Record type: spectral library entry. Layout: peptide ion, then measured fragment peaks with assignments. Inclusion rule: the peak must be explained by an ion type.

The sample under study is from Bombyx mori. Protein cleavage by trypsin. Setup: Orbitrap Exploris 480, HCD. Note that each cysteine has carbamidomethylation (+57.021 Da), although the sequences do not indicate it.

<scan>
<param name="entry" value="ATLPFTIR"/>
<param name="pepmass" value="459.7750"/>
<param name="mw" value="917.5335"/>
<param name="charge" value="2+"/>
<peaks>
<ion mz="120.081" intensity="0.089" ann="F immonium"/>
<ion mz="145.098" intensity="0.111" ann="a2"/>
<ion mz="155.082" intensity="0.123" ann="b2-H2O"/>
<ion mz="158.093" intensity="0.017" ann="y1-NH3"/>
<ion mz="173.092" intensity="0.117" ann="b2"/>
<ion mz="175.119" intensity="0.137" ann="y1"/>
<ion mz="183.149" intensity="0.016" ann="internal-LP-CO"/>
<ion mz="187.144" intensity="0.046" ann="internal-TL-CO"/>
<ion mz="197.129" intensity="0.016" ann="internal-TL-H2O"/>
<ion mz="211.144" intensity="0.015" ann="internal-LP"/>
<ion mz="215.140" intensity="0.025" ann="internal-TL"/>
<ion mz="217.134" intensity="0.114" ann="internal-PF-CO"/>
<ion mz="245.129" intensity="0.048" ann="internal-PF"/>
<ion mz="268.167" intensity="0.108" ann="b3-H2O"/>
<ion mz="308.183" intensity="0.026" ann="y5-H2O++"/>
<ion mz="317.190" intensity="0.378" ann="y5++"/>
<ion mz="328.164" intensity="0.020" ann="internal-PFT-H2O"/>
<ion mz="346.177" intensity="0.039" ann="internal-PFT"/>
<ion mz="372.226" intensity="0.021" ann="y3-NH3"/>
<ion mz="373.733" intensity="0.024" ann="y6++"/>
<ion mz="389.251" intensity="0.129" ann="y3"/>
<ion mz="519.290" intensity="0.016" ann="y4-NH3"/>
<ion mz="536.320" intensity="0.225" ann="y4"/>
<ion mz="615.364" intensity="0.016" ann="y5-H2O"/>
<ion mz="616.349" intensity="0.052" ann="y5-NH3"/>
<ion mz="633.374" intensity="1.000" ann="y5"/>
<ion mz="746.461" intensity="0.143" ann="y6"/>
<ion mz="847.508" intensity="0.015" ann="y7"/>
</peaks>
</scan>
P(correct): 99%

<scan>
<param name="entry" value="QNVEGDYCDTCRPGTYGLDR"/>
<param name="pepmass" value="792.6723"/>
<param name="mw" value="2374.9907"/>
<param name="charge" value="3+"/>
<peaks>
<ion mz="175.119" intensity="0.517" ann="y1"/>
<ion mz="201.124" intensity="0.048" ann="internal-VE-CO"/>
<ion mz="215.115" intensity="0.035" ann="a2"/>
<ion mz="225.099" intensity="0.321" ann="b2-H2O"/>
<ion mz="226.082" intensity="0.275" ann="b2-NH3"/>
<ion mz="229.119" intensity="0.077" ann="internal-VE"/>
<ion mz="243.109" intensity="0.381" ann="b2"/>
<ion mz="273.119" intensity="0.040" ann="y2-NH3"/>
<ion mz="284.088" intensity="0.034" ann="internal-EGD-H2O"/>
<ion mz="302.098" intensity="0.047" ann="internal-EGD"/>
<ion mz="324.168" intensity="0.125" ann="b3-H2O"/>
<ion mz="325.151" intensity="0.261" ann="b3-NH3"/>
<ion mz="342.179" intensity="0.108" ann="b3"/>
<ion mz="453.212" intensity="0.074" ann="b4-H2O"/>
<ion mz="454.196" intensity="0.050" ann="b4-NH3"/>
<ion mz="460.252" intensity="0.041" ann="y4"/>
<ion mz="623.314" intensity="0.032" ann="y5"/>
<ion mz="625.257" intensity="0.064" ann="b6-H2O"/>
<ion mz="648.314" intensity="0.499" ann="y11++"/>
<ion mz="705.828" intensity="0.184" ann="y12++"/>
<ion mz="785.841" intensity="0.301" ann="y13++"/>
<ion mz="786.666" intensity="0.508" ann="precursor-H2O+++"/>
<ion mz="867.375" intensity="0.602" ann="y14++"/>
<ion mz="878.438" intensity="0.248" ann="y8"/>
<ion mz="924.888" intensity="0.174" ann="y15++"/>
<ion mz="944.393" intensity="0.058" ann="y16-H2O++"/>
<ion mz="953.398" intensity="1.000" ann="y16++"/>
<ion mz="1008.918" intensity="0.223" ann="y17-H2O++"/>
<ion mz="1017.923" intensity="0.689" ann="y17++"/>
<ion mz="1063.389" intensity="0.036" ann="b9-H2O"/>
<ion mz="1067.459" intensity="0.388" ann="y18++"/>
<ion mz="1092.942" intensity="0.042" ann="b19-NH3++"/>
<ion mz="1124.478" intensity="0.131" ann="y19++"/>
</peaks>
</scan>
P(correct): 99%

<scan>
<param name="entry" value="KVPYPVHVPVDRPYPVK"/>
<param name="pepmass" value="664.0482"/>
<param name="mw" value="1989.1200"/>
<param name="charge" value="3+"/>
<peaks>
<ion mz="169.134" intensity="0.115" ann="internal-VP-CO"/>
<ion mz="197.129" intensity="0.043" ann="internal-VP"/>
<ion mz="209.140" intensity="0.096" ann="internal-VH-CO"/>
<ion mz="210.161" intensity="0.060" ann="b2-H2O"/>
<ion mz="228.171" intensity="0.098" ann="b2"/>
<ion mz="233.129" intensity="0.336" ann="internal-PY-CO"/>
<ion mz="237.135" intensity="0.181" ann="internal-VH"/>
<ion mz="261.124" intensity="0.224" ann="internal-PY"/>
<ion mz="334.188" intensity="0.206" ann="internal-PVH"/>
<ion mz="343.237" intensity="0.047" ann="y3"/>
<ion mz="358.177" intensity="0.060" ann="internal-PYP"/>
<ion mz="411.238" intensity="0.058" ann="b7++"/>
<ion mz="433.257" intensity="0.158" ann="internal-PVHV"/>
<ion mz="457.245" intensity="0.083" ann="internal-VPYP"/>
<ion mz="535.809" intensity="0.091" ann="y9++"/>
<ion mz="585.344" intensity="0.031" ann="b5"/>
<ion mz="594.307" intensity="0.145" ann="internal-PYPVH"/>
<ion mz="653.868" intensity="0.073" ann="y11++"/>
<ion mz="684.411" intensity="0.047" ann="b6"/>
<ion mz="693.374" intensity="0.166" ann="internal-PYPVHV"/>
<ion mz="751.930" intensity="0.263" ann="y13++"/>
<ion mz="752.431" intensity="0.288" ann="y13++ M+1"/>
<ion mz="759.456" intensity="0.072" ann="y6"/>
<ion mz="833.461" intensity="0.062" ann="y14++"/>
<ion mz="881.991" intensity="0.147" ann="y15++"/>
<ion mz="1052.592" intensity="0.031" ann="y9-H2O"/>
<ion mz="1053.582" intensity="0.052" ann="y9-NH3"/>
<ion mz="1070.603" intensity="1.000" ann="y9"/>
<ion mz="1169.673" intensity="0.162" ann="y10"/>
<ion mz="1306.734" intensity="0.118" ann="y11"/>
<ion mz="1502.854" intensity="0.044" ann="y13"/>
</peaks>
</scan>
P(correct): 99%